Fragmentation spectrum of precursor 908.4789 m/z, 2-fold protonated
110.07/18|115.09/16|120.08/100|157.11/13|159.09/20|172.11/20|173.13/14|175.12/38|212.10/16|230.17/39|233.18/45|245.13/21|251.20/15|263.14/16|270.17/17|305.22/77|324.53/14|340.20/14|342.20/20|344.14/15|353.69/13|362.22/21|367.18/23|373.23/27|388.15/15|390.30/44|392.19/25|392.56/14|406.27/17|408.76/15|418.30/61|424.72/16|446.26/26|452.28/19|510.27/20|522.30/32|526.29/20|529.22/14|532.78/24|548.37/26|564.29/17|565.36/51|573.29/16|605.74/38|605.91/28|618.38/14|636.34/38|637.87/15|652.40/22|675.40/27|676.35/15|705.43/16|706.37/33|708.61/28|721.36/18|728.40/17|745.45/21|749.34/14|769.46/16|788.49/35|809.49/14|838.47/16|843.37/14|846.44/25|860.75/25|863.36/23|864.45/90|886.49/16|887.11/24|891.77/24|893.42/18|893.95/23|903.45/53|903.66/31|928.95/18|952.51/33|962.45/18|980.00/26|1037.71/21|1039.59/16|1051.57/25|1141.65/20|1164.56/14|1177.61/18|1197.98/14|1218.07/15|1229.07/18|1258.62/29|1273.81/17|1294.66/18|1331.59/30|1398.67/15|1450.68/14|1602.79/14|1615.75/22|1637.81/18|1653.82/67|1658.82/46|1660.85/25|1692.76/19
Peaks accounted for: 175.12 [y1], 522.30 [y4], 636.34 [y5], 864.45 [y7], 1164.56 [y10], 1398.67 [y12], 418.30 [b1], 565.36 [b2], 652.40 [b3], 952.51 [b6], 1051.57 [b7], 1294.66 [b9], 157.11 [y1-18], 245.13 [y2-17], 392.19 [y3-17], 846.44 [y7-18], 962.45 [y8-17], 705.43 [b4-18], 390.30 [a1], 344.14 [int(DVE)], 388.15 [int(SAND)], 120.08 [imm F], 305.22 [cleaved tag]
Interpretation: (+304.21)-LFSANDVENIFSR (confident)
PTMs: a TMTpro tag on the N-terminus
Error: -3.0 ppm
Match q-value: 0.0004
Protein: Son of sevenless homolog 1 (SOS1, Q07889)
Protein's organism: Homo sapiens
Measured neutral mass: 1814.943 Da
Order taken from the database: A4-D6, I10-S12

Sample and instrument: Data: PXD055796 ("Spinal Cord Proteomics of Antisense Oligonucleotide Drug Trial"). Biological source: Homo sapiens. Sample conditions: run type: fraction series; material: spinal cord tissue; extract: high-pH reversed-phase peptide fraction; fraction: 05. The digest was prepared with trypsin. Peptides were fragmented with HCD and the spectra were recorded on Orbitrap Astral.